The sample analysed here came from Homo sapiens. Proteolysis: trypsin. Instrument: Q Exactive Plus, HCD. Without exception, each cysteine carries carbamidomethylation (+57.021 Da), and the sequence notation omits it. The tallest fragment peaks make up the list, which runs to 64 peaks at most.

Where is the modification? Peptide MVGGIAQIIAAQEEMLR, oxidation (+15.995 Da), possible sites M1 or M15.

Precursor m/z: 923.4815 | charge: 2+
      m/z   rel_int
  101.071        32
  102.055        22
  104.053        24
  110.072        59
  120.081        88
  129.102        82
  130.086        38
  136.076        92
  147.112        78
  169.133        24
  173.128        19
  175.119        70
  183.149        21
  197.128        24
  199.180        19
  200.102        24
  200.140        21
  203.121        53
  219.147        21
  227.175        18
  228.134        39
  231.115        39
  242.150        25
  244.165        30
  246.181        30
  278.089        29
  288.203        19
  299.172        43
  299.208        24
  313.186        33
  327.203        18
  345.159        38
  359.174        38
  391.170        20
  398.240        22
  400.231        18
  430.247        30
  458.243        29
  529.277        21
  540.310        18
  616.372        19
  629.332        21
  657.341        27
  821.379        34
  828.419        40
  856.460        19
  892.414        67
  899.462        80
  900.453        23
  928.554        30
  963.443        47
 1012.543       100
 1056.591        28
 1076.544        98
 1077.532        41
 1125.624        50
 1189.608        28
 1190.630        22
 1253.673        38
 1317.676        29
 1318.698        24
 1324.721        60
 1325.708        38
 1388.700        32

The site is M15, that is, MVGGIAQIIAAQEEM(ox)LR. The site that agrees with y7 at 892.414, y8 at 963.443 and y9 at 1076.544 is M15 and not M1.

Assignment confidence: 99%
Ions assigned: y9-64 at 1012.543, y9 at 1076.544, y1 at 175.119, y7 at 892.414, y12-64 at 1324.721, a2 at 203.121, y10-64 at 1125.624, y8 at 963.443, int(GGIA) at 299.172, y7-64 at 828.419, int(GGI) at 228.134, b2 at 231.115, y11-64 at 1253.673, b4 at 345.159, y6 at 821.379, int(IAQ) at 313.186, y12 at 1388.700, Imm-Q at 101.071, a5 at 430.247, b5 at 458.243, y11 at 1317.676, y10 at 1189.608, b7 at 657.341, int(GIA) at 242.150, Imm-M at 104.053, Imm-E at 102.055, b6 at 529.277, y2 at 288.203, int(VGGI) at 327.203